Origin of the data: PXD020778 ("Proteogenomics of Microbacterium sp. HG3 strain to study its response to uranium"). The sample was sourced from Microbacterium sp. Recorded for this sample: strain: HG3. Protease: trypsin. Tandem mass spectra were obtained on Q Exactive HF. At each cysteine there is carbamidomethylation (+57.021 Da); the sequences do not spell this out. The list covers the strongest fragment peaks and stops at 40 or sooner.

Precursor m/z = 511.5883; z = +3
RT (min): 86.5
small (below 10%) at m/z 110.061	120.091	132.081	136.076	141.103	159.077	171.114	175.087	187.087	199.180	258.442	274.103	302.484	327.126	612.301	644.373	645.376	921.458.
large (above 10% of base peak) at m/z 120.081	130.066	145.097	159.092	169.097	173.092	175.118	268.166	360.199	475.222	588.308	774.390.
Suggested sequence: ATGDPAVFWLDANR
Certainty: very high, 99%
Modified residues: none | Elemental formula: C69H101N19O21 | Precursor mass error: +0.7 ppm | Explained intensity: 86% | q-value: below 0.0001 | Measured neutral mass: 1531.743 Da
Explained peaks: 120.081 is imm. F, 141.103 is int PA-CO, 145.097 is a2, 159.077 is int TG, 159.092 is imm. W, 169.097 is int PA, 171.114 is int AV, 173.092 is b2, 175.118 is y1, 268.166 is int PAV, 274.103 is int TGD, 327.126 is b4-H2O, 360.199 is y3, 475.222 is y4, 588.308 is y5, 612.301 is b7, 774.390 is y6, 921.458 is y7